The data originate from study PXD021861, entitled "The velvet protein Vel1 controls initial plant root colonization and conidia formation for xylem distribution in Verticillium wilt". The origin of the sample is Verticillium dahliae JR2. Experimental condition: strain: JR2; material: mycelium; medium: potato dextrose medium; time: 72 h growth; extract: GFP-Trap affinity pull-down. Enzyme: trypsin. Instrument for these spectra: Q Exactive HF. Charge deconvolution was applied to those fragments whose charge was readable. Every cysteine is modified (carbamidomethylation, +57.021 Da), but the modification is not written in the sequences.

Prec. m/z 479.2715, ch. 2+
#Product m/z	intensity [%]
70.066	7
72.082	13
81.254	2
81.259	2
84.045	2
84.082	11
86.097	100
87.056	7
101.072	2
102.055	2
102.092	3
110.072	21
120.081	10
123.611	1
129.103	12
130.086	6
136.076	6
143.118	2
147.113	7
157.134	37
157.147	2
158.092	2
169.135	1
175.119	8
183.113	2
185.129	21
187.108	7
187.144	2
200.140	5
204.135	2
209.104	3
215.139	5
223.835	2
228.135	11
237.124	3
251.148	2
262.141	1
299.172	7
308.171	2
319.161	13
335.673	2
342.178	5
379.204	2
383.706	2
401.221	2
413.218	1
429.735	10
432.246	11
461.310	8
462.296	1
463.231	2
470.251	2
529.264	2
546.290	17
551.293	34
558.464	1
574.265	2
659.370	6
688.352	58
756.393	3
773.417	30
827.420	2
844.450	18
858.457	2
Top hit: LANLNIGDK
How sure: 99%
Modifications: none; Formula: C41H72N12O14; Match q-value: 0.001; Neutral mass: 956.528 Da; Residues the ladder does not order: none
Ions assigned: 86.097 imm. L/I | 157.134 a(2)+ | 773.417 y(7)+ | 185.129 b(2)+ | 844.450 y(8)+ | 546.290 y(5)+ | 319.161 y(3)+ | 129.103 y(1)-H2O+ | 228.135 int(NL) | 84.082 imm. K-NH3 | 432.246 y(4)+ | 147.113 y(1)+ | 299.172 b(3)+ | 87.056 imm. N | 659.370 y(6)+ | 130.086 y(1)-NH3+ | 200.140 int(NL-CO) | 342.178 int(NLN) | 756.393 y(7)-NH3+ | 827.420 y(8)-NH3+ | 529.264 y(5)-NH3+ | 413.218 int(ANLN) | 262.141 y(2)+